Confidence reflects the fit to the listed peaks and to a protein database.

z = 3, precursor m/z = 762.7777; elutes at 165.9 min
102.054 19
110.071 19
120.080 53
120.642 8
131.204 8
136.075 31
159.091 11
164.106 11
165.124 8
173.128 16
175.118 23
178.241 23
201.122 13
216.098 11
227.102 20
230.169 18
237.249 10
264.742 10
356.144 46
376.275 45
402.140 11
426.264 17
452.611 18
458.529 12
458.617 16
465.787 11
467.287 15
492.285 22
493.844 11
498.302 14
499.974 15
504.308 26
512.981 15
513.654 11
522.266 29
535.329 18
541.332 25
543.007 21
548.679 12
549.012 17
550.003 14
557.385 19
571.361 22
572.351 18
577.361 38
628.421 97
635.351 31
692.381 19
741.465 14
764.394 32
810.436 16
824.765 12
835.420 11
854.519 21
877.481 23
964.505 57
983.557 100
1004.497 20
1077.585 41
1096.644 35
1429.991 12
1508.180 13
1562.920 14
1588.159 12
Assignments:
  175.118 y1 +R
  522.266 y4 +PYS
  635.351 y5 +I
  764.394 y6 +E
  877.481 y7 +I
  964.505 y8 +S
  1077.585 y9 +L
  557.385 b3 +(+229.16)-TLL
  628.421 b4 +A
  854.519 b6 +PE
  983.557 b7 +E
  1096.644 b8 +I
  356.144 internal-PEE
  102.054 Imm-E
  136.075 Imm-Y
  230.169 tag ion
Ranked matches:
  (+229.16)-TLLAPEEILLSIEIPYSR (0.99)
PTMs: a TMT 6/10/11-plex tag on the N-terminus | Calculated monoisotopic mass: 2285.3085 Da | Share of listed intensity explained: 44% | Species: Felis catus | Residues whose order the peaks leave open: T1-L3, P5-E6, P15-S17

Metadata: The sample was prepared from Felis catus. The sample: material: kidney cortex. Enzyme: trypsin. Measured on Orbitrap Fusion Lumos.